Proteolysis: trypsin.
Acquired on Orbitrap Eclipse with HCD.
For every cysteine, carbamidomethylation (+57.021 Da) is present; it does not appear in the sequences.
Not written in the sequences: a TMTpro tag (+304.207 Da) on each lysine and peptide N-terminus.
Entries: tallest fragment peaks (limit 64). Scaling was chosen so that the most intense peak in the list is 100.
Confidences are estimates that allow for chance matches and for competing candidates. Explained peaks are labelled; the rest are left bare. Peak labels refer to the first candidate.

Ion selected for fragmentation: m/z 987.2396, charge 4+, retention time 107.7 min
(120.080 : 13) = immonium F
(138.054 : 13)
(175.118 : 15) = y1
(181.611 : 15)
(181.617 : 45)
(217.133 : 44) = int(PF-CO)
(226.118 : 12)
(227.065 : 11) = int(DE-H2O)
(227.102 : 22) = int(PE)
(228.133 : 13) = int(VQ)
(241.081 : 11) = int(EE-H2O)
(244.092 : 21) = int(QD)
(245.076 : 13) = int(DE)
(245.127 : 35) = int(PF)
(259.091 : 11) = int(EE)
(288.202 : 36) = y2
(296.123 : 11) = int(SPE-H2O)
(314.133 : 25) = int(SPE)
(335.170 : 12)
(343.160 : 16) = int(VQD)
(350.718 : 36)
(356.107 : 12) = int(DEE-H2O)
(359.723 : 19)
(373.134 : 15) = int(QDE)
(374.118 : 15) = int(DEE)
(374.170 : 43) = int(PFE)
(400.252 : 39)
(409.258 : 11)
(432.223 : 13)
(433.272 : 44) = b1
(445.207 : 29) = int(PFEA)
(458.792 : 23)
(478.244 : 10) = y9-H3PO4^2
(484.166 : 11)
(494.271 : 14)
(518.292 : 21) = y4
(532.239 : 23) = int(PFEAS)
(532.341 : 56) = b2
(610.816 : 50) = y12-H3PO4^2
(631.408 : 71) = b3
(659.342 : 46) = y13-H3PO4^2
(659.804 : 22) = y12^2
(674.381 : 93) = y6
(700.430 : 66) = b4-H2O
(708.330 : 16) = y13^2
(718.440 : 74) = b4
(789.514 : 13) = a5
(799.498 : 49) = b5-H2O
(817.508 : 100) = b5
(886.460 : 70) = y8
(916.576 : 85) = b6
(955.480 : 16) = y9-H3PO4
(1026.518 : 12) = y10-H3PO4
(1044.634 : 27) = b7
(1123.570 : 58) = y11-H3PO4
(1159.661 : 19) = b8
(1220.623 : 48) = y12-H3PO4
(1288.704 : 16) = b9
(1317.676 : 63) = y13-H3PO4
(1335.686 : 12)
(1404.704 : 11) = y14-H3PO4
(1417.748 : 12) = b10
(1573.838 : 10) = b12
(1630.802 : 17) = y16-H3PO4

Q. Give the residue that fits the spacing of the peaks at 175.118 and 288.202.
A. The spacing comes out at 113.084. That corresponds to leucine or isoleucine (L/I), residue mass 113.084.

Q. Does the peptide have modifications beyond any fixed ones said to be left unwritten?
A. Yes, phosphorylation on S26.

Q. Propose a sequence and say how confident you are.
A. QVVSVVQDEEVGLPFEASPESPPPAS[+79.9663]PDGVTEIR (confident)

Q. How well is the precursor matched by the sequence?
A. The error is +0.9 ppm relative to the theoretical m/z of 987.2387.

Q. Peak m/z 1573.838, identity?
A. m/z 1573.838 is b12: the first 12 residues (QVVSVVQDEEVG), charge 1+.

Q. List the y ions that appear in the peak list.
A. y1, y2, y4, y6, y8, y12 and y13.